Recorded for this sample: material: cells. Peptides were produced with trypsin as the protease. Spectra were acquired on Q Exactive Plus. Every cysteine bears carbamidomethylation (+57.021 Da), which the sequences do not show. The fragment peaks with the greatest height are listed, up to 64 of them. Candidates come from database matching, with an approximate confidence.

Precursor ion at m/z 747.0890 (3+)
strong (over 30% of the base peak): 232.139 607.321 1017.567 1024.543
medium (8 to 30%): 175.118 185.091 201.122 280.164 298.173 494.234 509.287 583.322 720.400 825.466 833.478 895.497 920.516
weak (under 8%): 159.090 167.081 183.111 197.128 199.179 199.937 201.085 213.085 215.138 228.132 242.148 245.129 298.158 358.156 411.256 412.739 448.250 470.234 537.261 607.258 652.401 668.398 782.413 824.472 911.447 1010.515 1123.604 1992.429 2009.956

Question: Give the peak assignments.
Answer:
* 175.118 = y(1) +R
* 232.139 = y(2) +G
* 494.234 = y(4) +FD
* 607.321 = y(5) +I
* 720.400 = y(6) +L
* 833.478 = y(7) +L
* 920.516 = y(8) +S
* 1017.567 = y(9) +P
* 509.287 = y(9) 2+
* 298.173 = b(3) +IPS
* 583.322 = b(5) +WV
* 824.472 = b(7) +LQ
* 895.497 = b(8) +A
* 1024.543 = b(9) +E
* 1123.604 = b(10) +V
* 280.164 = b(3)-H2O
* 167.081 = internal PS-H2O
* 183.111 = internal SL-H2O
* 185.091 = internal PS
* 197.128 = internal VP
* 201.085 = internal AE
* 201.122 = internal SL
* 242.148 = internal LQ
* 411.256 = internal PSLL
* 470.234 = internal PSWV
* 159.090 = immonium W

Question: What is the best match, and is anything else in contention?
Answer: IPSWVLQAEVVPSLLIFDGR (firm, 98%)

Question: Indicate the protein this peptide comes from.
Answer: Tubulin--tyrosine ligase (PHATRDRAFT_43081, B7FQK0), residues 185 to 204.

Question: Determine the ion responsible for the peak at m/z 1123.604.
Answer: What appears at m/z 1123.604 is b(10), namely the first 10 residues (IPSWVLQAEV), charge 1+.